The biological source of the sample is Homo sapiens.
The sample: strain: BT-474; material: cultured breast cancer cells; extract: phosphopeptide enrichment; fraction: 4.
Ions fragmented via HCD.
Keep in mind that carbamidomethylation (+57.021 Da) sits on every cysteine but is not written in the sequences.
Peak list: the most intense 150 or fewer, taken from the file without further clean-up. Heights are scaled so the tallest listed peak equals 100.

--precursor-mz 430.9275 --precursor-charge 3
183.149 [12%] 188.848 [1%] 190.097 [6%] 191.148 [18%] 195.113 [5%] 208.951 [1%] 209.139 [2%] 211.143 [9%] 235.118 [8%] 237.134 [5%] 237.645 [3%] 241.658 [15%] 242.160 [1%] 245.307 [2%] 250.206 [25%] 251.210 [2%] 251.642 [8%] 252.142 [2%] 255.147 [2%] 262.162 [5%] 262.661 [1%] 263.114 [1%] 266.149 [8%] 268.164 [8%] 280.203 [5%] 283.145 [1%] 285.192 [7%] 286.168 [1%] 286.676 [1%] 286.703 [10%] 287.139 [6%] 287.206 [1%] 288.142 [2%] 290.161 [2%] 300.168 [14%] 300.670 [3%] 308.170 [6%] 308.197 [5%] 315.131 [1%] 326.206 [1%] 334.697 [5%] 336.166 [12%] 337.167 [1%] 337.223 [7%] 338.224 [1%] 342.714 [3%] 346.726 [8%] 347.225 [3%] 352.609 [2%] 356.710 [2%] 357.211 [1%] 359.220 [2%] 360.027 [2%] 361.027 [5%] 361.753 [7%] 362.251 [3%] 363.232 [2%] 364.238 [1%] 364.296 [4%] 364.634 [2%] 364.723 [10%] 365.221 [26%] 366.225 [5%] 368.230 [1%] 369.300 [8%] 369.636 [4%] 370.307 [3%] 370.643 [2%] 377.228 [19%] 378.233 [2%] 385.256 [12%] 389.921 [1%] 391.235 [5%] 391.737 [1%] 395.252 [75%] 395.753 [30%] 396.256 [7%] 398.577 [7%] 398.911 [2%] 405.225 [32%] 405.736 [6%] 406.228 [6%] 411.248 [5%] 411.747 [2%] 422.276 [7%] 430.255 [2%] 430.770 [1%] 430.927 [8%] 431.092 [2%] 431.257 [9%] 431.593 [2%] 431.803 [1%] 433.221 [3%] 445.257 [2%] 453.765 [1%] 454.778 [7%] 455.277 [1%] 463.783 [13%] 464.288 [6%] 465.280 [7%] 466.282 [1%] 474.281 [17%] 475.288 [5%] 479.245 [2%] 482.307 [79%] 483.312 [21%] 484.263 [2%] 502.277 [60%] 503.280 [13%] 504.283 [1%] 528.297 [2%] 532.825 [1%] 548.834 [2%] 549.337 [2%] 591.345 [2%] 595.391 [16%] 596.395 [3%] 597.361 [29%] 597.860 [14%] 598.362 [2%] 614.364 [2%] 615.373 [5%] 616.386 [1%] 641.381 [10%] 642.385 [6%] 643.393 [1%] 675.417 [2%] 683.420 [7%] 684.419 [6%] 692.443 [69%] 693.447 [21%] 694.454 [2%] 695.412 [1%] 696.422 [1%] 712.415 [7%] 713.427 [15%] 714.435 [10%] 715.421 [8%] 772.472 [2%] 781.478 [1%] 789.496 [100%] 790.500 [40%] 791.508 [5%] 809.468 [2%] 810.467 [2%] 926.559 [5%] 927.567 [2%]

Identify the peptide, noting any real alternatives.
* PPAVHPPLPPLR (99%)

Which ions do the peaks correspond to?
385.26 y3+, 482.31 y4+, 241.66 y4++, 595.39 y5+, 692.44 y6+, 346.73 y6++, 789.50 y7+, 395.25 y7++, 926.56 y8+, 463.78 y8++, 548.83 y10++, 366.23 y10+++, 597.36 y11++, 398.58 y11+++, 195.11 b2+, 266.15 b3+, 365.22 b4+, 502.28 b5+, 251.64 b5++, 300.17 b6++, 809.47 b8+, 453.77 b9++, 368.23 y3-NH3+, 465.28 y4-NH3+, 675.42 y6-NH3+, 772.47 y7-NH3+, 484.26 b5-H2O+, 337.22 a4+, 474.28 a5+, 430.93 precursor+++, 183.15 internal-PL-CO, 209.14 internal-VH-CO, 211.14 internal-PL, 235.12 internal-HP, 237.13 internal-VH, 268.16 internal-PAV, 308.17 internal-AVH, 308.20 internal-PPL, 405.23 internal-PAVH, 445.26 internal-HPPL, 242.16 y4++ M+1, 252.14 b5++ M+1, 300.67 b6++ M+1, 338.22 a4+ M+1, 347.23 y6++ M+1, 395.75 y7++ M+1, 396.26 y7++ M+2, 398.91 y11+++ M+1, 406.23 internal-PAVH M+1, 431.26 precursor+++ M+1, 431.59 precursor+++ M+2, 464.29 y8++ M+1, 466.28 y4-NH3+ M+1, 475.29 a5+ M+1, 483.31 y4+ M+1, 503.28 b5+ M+1, 504.28 b5+ M+2, 549.34 y10++ M+1, 596.40 y5+ M+1, 597.86 y11++ M+1, 598.36 y11++ M+2, 693.45 y6+ M+1, 694.45 y6+ M+2, 790.50 y7+ M+1, 791.51 y7+ M+2, 810.47 b8+ M+1, 927.57 y8+ M+1